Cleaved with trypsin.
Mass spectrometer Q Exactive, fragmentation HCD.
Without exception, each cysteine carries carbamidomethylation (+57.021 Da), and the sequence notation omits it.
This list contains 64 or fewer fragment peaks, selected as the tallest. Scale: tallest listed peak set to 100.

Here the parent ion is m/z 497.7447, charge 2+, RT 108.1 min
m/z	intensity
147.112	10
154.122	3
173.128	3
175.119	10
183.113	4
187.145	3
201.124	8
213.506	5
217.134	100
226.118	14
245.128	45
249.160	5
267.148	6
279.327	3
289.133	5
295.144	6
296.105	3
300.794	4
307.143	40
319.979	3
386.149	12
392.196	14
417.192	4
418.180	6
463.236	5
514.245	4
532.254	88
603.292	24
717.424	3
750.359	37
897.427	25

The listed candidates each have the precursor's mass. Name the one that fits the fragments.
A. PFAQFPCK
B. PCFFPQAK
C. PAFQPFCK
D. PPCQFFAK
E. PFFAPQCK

E, that is, PFFAPQCK. Tally of matched b and y ions: 5 for A, 2 for B, 3 for C, 2 for D and 9 for E.

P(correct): 99%
Identified fragments:
147.112  y1
217.134  a2
226.118  int(PQ)
245.128  b2
267.148  int(FF-CO)
289.133  y2-H2O
295.144  int(FF)
307.143  y2
386.149  int(PQC)
392.196  b3
417.192  y3-H2O
463.236  b4
514.245  y4-H2O
532.254  y4
603.292  y5
750.359  y6
897.427  y7